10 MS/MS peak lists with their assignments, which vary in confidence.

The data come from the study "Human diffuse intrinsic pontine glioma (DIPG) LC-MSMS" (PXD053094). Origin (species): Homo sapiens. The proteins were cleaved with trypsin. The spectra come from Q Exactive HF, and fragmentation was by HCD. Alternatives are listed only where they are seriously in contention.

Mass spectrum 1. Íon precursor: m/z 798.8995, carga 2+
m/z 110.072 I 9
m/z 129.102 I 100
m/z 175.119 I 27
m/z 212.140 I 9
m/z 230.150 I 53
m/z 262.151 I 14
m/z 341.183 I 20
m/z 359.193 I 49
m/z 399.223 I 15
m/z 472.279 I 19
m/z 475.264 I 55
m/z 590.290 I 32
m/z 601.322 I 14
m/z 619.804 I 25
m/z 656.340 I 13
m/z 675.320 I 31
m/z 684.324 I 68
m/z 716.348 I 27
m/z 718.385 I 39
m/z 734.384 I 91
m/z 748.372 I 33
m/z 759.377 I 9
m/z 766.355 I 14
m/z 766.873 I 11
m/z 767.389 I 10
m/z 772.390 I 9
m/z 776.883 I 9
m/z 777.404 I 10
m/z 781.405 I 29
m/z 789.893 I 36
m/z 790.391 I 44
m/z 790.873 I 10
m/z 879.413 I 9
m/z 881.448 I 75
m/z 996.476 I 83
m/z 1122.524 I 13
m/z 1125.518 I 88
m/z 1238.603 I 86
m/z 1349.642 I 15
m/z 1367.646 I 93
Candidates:
  KTELEE[+57.0215]YQRTSR, 60%
  TKELEE[+57.0215]YQRTSR, 5%
  none of these, 35%
The order of two neighbouring residues is in doubt.
Explained peaks for the leading candidate: [(175.119, "y1+"), (212.140, "b2-H2O+"), (230.150, "b2+"), (262.151, "y2+"), (341.183, "b3-H2O+"), (359.193, "b3+"), (472.279, "b4+"), (601.322, "b5+"), (619.804, "y9++"), (675.320, "y10-H2O++"), (684.324, "y10++"), (789.893, "precursor-H2O++"), (790.391, "precursor-NH3++"), (996.476, "y7+"), (1125.518, "y8+"), (1238.603, "y9+"), (1349.642, "y10-H2O+"), (1367.646, "y10+")]

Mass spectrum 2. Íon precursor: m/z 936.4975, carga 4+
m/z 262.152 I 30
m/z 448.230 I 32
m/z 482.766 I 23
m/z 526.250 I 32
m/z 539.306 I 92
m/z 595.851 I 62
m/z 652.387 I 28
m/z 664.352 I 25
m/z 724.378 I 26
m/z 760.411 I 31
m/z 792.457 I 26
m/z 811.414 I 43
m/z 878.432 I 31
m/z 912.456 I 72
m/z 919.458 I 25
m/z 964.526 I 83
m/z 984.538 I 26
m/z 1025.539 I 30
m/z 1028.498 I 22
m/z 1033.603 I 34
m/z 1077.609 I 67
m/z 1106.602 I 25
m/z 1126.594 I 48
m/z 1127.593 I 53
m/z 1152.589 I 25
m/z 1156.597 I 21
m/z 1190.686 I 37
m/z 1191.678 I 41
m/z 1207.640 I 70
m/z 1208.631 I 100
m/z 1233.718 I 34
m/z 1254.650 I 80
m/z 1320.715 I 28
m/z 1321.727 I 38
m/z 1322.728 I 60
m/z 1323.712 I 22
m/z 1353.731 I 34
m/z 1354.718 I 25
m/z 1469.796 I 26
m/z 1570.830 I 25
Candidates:
  LPQALANGAQLLLLGSAGPTMENQVQTLTSYLWSR with an M+1 precursor, 65%
  LPQALANGAQLLLLGSAGPTMEN[+0.9840]QVQTLTSYLWSR, 20%
  LPQALANGAQLLLLGSAGPTMENQ[+0.9840]VQTLTSYLWSR, 5%
The 1 Da shift has two readings: isotope or deamidation.
Explained peaks for the leading candidate: [(262.152, "y2+"), (448.230, "y3+"), (724.378, "y5+"), (811.414, "y6+"), (912.456, "y7+"), (919.458, "y15-H2O++"), (964.526, "b10+"), (1025.539, "y8+"), (1077.609, "b11+"), (1126.594, "y9+"), (1127.593, "y9+ isotope"), (1190.686, "b12+"), (1254.650, "y10+"), (1353.731, "y11+")]

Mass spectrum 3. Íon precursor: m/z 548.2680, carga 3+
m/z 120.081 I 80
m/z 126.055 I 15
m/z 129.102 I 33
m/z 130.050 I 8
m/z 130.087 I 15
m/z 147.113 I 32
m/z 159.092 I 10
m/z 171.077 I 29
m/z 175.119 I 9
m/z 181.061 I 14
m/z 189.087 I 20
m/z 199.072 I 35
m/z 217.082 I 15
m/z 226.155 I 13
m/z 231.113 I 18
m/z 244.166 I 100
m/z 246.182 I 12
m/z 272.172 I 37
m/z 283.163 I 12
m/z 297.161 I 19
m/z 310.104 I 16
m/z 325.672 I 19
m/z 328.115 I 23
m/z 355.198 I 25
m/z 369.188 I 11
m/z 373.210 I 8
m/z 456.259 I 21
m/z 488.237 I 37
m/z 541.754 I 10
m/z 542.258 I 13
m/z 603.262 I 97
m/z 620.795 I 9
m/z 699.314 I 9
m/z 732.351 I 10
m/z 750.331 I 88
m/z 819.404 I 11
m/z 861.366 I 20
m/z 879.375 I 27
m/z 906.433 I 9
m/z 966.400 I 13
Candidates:
  RLADHGSSSGGGWEVK, 99%
Mass error: -2.3 ppm
Intensity explained: 22%
Peptide ends: one end was not made by the enzyme
Explained peaks: [(129.102, "y1-H2O+"), (130.087, "y1-NH3+"), (147.113, "y1+"), (159.092, "immonium W"), (246.182, "y2+"), (297.161, "b5++"), (325.672, "b6++"), (369.188, "b7++"), (456.259, "b4+"), (541.754, "b12++"), (542.258, "b12++ isotope"), (699.314, "b14++"), (819.404, "y8+"), (906.433, "y9+")]

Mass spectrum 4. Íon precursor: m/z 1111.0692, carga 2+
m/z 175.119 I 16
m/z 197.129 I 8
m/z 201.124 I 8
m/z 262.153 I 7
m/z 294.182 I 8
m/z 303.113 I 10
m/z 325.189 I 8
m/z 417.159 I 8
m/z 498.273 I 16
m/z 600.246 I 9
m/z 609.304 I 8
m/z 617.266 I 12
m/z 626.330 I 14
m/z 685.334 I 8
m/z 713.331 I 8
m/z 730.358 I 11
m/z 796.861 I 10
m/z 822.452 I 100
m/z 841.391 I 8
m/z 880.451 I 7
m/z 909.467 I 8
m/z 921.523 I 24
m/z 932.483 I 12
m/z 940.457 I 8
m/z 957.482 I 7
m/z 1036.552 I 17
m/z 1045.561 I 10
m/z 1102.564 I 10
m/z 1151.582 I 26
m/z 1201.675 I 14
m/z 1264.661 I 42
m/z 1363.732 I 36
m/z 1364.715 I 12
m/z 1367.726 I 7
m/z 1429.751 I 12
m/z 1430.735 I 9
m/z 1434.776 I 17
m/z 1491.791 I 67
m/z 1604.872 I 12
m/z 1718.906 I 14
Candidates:
  LSC[+71.0371]QNLGAVLDDVPVQGFFK, 75%
  none of these, 25%
Explained peaks: [(197.129, "int VP"), (201.124, "b2+"), (294.182, "y2+"), (303.113, "int C[+71.0371]Q"), (325.189, "int PVQ"), (417.159, "int C[+71.0371]QN"), (498.273, "y4+"), (600.246, "b5-NH3+"), (609.304, "y5-NH3+"), (617.266, "b5+"), (626.330, "y5+"), (713.331, "b6-NH3+"), (730.358, "b6+"), (822.452, "y7+"), (841.391, "b8-NH3+"), (921.523, "y8+"), (940.457, "b9-NH3+"), (957.482, "b9+"), (1036.552, "y9+"), (1102.564, "precursor-NH3++"), (1151.582, "y10+"), (1264.661, "y11+"), (1363.732, "y12+"), (1434.776, "y13+"), (1491.791, "y14+"), (1604.872, "y15+"), (1718.906, "y16+")]

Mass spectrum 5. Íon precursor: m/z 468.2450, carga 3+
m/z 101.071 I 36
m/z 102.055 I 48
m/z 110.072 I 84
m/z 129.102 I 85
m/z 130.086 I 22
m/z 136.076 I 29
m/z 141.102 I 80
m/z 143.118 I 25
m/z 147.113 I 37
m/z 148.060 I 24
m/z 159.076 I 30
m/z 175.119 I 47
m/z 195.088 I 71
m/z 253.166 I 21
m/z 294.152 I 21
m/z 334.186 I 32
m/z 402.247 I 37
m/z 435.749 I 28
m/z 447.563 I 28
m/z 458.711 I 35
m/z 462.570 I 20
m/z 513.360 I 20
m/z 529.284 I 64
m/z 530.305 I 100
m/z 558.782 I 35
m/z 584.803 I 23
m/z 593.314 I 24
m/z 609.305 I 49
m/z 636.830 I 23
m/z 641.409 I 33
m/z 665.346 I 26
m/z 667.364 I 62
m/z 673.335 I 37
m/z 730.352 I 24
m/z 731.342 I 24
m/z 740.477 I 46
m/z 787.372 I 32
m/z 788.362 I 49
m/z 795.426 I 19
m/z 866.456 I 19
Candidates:
  [+57.0215]-KTSYAQHQQVR, 55%
  K[+57.0215]TSYAQHQQVR, 30%
  none of these, 15%
The fragments leave the site open.
Explained peaks for the leading candidate: [(101.071, "immonium Q"), (110.072, "immonium H"), (136.076, "immonium Y"), (175.119, "y1+"), (334.186, "y5++"), (402.247, "y3+"), (462.570, "precursor-NH3+++"), (530.305, "y4+"), (558.782, "y9++"), (609.305, "y10++"), (667.364, "y5+"), (795.426, "y6+"), (866.456, "y7+")]

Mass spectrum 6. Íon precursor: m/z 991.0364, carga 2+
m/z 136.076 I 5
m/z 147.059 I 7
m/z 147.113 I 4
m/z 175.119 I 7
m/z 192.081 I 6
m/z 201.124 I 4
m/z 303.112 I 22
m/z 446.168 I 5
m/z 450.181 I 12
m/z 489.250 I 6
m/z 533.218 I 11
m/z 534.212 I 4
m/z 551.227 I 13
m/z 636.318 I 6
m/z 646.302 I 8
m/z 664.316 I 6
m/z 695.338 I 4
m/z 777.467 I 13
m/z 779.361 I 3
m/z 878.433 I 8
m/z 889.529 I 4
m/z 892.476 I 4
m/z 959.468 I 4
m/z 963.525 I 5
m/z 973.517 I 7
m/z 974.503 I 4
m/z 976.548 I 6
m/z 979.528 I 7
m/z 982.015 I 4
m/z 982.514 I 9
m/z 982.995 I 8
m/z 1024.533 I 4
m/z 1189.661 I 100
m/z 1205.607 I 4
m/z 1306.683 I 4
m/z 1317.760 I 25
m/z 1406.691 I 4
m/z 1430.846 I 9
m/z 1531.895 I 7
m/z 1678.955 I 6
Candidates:
  C[+71.0371]QFTLKPISDSVGVFLR, 75%
  none of these, 25%
Explained peaks: [(147.059, "a1+"), (175.119, "y1+"), (201.124, "int IS"), (303.112, "b2+"), (450.181, "b3+"), (533.218, "b4-H2O+"), (534.212, "b4-NH3+"), (551.227, "b4+"), (636.318, "a5+"), (646.302, "b5-H2O+"), (664.316, "b5+"), (777.467, "y7+"), (892.476, "y8+"), (979.528, "y9+"), (982.015, "precursor-H2O++"), (982.514, "precursor-NH3++"), (1189.661, "y11+"), (1317.760, "y12+"), (1430.846, "y13+"), (1531.895, "y14+"), (1678.955, "y15+")]

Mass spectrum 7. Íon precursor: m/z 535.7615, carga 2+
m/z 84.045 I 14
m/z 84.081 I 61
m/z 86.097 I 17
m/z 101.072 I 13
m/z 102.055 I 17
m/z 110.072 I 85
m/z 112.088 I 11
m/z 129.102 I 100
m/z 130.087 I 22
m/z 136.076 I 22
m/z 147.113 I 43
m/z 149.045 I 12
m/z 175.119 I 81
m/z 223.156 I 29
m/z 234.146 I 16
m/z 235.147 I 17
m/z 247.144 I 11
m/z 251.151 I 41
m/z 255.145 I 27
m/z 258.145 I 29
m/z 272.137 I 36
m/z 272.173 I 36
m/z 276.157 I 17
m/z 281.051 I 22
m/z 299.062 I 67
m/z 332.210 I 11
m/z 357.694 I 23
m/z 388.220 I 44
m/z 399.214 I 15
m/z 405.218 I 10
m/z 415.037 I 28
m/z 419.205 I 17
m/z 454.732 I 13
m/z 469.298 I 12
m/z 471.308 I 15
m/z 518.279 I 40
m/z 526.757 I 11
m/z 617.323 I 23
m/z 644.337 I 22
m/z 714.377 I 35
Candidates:
  GSET[-18.0106]PGATPGSK, 30%
  GS[-18.0106]ETPGATPGSK, 5%
  none of these, 65%
The fragments leave the site open.
Explained peaks for the leading candidate: [(84.045, "immonium E-H2O"), (84.081, "immonium K-NH3"), (102.055, "immonium E"), (129.102, "y1-H2O+"), (130.087, "y1-NH3+"), (147.113, "y1+"), (234.146, "y2+"), (357.694, "y8++"), (388.220, "y4+"), (399.214, "y9++"), (454.732, "y10-H2O++"), (526.757, "precursor-H2O++"), (617.323, "y7+"), (714.377, "y8+")]

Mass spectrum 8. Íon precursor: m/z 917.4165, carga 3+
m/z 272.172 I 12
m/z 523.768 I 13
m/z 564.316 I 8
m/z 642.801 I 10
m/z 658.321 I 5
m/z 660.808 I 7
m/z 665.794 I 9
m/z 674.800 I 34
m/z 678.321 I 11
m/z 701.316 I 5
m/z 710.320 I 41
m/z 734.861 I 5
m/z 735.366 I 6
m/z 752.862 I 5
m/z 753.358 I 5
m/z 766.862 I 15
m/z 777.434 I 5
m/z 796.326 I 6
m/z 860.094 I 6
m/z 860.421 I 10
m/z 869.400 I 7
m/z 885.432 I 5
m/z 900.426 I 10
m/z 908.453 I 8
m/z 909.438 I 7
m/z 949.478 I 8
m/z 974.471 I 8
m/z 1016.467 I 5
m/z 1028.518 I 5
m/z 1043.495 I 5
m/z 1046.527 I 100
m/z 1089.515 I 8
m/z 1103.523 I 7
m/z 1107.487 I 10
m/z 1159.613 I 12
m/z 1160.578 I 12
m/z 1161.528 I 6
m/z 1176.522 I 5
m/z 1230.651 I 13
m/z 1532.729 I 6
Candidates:
  VFDVNRPC[+71.0371]SPDSTTGSFADSFSSQK, 35%
  none of these, 65%
Explained peaks: [(869.400, "y8+"), (1016.467, "y9+"), (1089.515, "b9+")]

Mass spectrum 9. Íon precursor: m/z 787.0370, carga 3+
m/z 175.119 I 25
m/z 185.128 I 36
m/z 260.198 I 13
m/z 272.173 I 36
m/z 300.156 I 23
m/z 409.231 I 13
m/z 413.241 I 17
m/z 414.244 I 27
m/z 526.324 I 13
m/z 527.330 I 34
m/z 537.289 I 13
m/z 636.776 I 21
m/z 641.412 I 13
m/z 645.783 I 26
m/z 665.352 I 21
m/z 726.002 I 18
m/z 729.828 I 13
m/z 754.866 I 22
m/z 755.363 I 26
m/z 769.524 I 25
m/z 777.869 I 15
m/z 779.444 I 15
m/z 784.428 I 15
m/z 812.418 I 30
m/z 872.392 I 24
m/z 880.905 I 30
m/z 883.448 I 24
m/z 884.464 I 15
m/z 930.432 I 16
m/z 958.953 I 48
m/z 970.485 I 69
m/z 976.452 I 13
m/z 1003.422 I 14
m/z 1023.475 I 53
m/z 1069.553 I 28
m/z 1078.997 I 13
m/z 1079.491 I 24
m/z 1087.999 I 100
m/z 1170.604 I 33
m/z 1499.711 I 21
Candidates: no peptide assigned

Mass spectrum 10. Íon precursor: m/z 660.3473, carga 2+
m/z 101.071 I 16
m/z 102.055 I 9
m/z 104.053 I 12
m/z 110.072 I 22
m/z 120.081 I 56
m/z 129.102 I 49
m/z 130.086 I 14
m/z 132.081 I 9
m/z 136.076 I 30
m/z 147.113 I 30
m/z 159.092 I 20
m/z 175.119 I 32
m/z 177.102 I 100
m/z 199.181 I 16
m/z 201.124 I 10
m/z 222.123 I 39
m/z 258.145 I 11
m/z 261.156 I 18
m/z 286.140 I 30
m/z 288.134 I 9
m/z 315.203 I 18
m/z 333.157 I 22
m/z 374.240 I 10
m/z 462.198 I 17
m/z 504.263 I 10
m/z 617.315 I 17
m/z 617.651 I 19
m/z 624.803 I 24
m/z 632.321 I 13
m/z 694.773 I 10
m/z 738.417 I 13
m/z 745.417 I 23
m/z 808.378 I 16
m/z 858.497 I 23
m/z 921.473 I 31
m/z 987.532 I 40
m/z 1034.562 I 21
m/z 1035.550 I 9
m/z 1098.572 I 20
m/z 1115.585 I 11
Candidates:
  [+57.0215]-FQELLQDLEK, 85%
  none of these, 15%
Mass error: +2.4 ppm
Intensity explained: 51%
Explained peaks: [(101.071, "immonium Q"), (102.055, "immonium E"), (120.081, "immonium F"), (129.102, "y1-H2O+"), (130.086, "y1-NH3+"), (147.113, "y1+"), (177.102, "a1+"), (258.145, "y2-H2O+"), (333.157, "b2+"), (462.198, "b3+"), (504.263, "y4+"), (632.321, "y5+"), (745.417, "y6+"), (858.497, "y7+"), (987.532, "y8+"), (1098.572, "y9-NH3+"), (1115.585, "y9+")]